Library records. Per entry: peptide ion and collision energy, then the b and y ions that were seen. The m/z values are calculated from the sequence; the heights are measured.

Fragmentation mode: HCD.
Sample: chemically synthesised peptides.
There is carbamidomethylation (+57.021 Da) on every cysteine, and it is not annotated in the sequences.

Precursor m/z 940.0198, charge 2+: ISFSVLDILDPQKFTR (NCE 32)
- (175.119 : 7) (y1)
- (201.123 : 7) (b2)
- (276.167 : 2) (y2)
- (348.192 : 3) (b3)
- (423.235 : 7) (y3)
- (435.224 : 7) (b4)
- (534.292 : 8) (b5)
- (551.330 : 2) (y4)
- (559.322 : 3) (y9^2)
- (616.835 : 3) (y10^2)
- (647.376 : 3) (b6)
- (673.377 : 8) (y11^2)
- (679.389 : 1) (y5)
- (722.912 : 4) (y12^2)
- (762.403 : 8) (b7)
- (766.428 : 7) (y13^2)
- (776.441 : 100) (y6)
- (839.962 : 9) (y14^2)
- (875.487 : 4) (b8)
- (883.478 : 8) (y15^2)
- (891.468 : 20) (y7)
- (988.571 : 2) (b9)
- (1004.552 : 26) (y8)
- (1117.636 : 18) (y9)
- (1232.663 : 38) (y10)
- (1345.747 : 35) (y11)
- (1444.816 : 7) (y12)
- (1531.848 : 6) (y13)

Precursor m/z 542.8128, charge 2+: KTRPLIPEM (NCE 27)
- (150.058 : 10) (y1)
- (279.101 : 4) (y2)
- (355.240 : 4) (b6^2)
- (376.154 : 84) (y3)
- (386.251 : 4) (b3)
- (403.766 : 14) (b7^2)
- (468.287 : 25) (b8^2)
- (489.238 : 2) (y4)
- (596.388 : 3) (b5)
- (699.375 : 1) (y6)
- (709.472 : 100) (b6)
- (855.476 : 2) (y7)
- (935.567 : 12) (b8)
- (956.523 : 7) (y8)

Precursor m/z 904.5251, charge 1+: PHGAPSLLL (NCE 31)
- (235.119 : 62) (b2)
- (245.186 : 3) (y2)
- (292.140 : 38) (b3)
- (358.270 : 6) (y3)
- (363.178 : 100) (b4)
- (460.230 : 7) (b5)
- (542.355 : 58) (y5)
- (547.262 : 8) (b6)
- (613.392 : 8) (y6)
- (660.346 : 36) (b7)
- (670.413 : 5) (y7)
- (773.430 : 52) (b8)
- (807.472 : 34) (y8)